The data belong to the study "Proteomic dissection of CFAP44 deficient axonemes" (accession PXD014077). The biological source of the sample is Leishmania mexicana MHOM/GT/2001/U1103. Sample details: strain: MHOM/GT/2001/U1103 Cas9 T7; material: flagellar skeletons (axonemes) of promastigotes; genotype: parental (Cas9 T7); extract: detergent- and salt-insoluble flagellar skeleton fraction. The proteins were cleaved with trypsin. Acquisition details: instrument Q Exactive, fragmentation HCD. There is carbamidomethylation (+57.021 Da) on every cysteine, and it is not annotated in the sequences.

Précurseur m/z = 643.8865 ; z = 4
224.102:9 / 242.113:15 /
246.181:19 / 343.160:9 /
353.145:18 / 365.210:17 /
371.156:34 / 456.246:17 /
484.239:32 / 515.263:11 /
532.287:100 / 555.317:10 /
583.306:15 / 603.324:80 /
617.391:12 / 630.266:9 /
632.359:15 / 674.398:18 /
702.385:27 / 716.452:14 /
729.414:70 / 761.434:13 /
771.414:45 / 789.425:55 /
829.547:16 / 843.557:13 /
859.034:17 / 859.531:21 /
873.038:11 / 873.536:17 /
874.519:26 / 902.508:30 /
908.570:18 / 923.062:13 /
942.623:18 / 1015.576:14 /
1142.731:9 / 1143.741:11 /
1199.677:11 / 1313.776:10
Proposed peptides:
1. RIFDAVSILLHRPLLVPGSELVK | fairly high, 90%
PTMs: none; Chemical formula: C120H202N32O30; Precursor error: -3.7 ppm; Share of listed intensity explained: 67%; Cleavages seen: 8 of 22; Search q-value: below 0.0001; Species: Leishmania mexicana; Measured neutral mass: 2571.517 Da; Residues whose order the peaks leave open: R1-D4, V6-S7, L9-L15, G18-L21, V22-K23
Explained peaks:
224.102	internal PGS-H2O
242.113	internal PGS
246.181	y2
365.210	y7 2+
371.156	internal PGSE
484.239	internal PGSEL
515.263	b4-NH3
532.287	b4
583.306	internal PGSELV
603.324	b5
632.359	y6
729.414	y7
761.434	a7
771.414	b7-H2O
789.425	b7
873.038	b15 2+
873.536	b15 2+ isotope
874.519	a8
902.508	b8